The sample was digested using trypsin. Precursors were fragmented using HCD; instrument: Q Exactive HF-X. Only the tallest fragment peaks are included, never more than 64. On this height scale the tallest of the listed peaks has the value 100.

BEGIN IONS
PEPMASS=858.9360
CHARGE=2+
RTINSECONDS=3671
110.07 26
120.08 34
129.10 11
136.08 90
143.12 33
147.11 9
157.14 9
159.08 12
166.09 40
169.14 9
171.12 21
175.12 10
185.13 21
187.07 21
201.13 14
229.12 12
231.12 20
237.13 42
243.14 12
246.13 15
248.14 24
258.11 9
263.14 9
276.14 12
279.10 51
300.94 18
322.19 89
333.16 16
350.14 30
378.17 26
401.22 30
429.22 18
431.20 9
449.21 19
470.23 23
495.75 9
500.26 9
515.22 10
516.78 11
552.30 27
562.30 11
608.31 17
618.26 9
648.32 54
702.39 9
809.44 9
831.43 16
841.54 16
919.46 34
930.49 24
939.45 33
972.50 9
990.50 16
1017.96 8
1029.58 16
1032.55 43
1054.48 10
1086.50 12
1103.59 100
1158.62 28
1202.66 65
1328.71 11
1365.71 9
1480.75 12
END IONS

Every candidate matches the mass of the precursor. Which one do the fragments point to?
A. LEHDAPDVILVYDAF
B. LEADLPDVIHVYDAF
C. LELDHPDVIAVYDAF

The answer is LELDHPDVIAVYDAF, option C. Series b and y, matched ions: 11 for A, 9 for B and 13 for C.

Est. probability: 0.99
Marked peaks:
mz,ion
110.07,immonium H
120.08,immonium F
136.08,immonium Y
166.09,y_1
237.13,y_2
243.14,b_2
350.14,int. YDA
378.17,int. VYD
449.21,int. AVYD
515.22,y_4
516.78,b_9++
552.30,b_10++
608.31,b_5
919.46,b_8
1032.55,b_9
1103.59,b_10
1202.66,b_11
1365.71,b_12
1480.75,b_13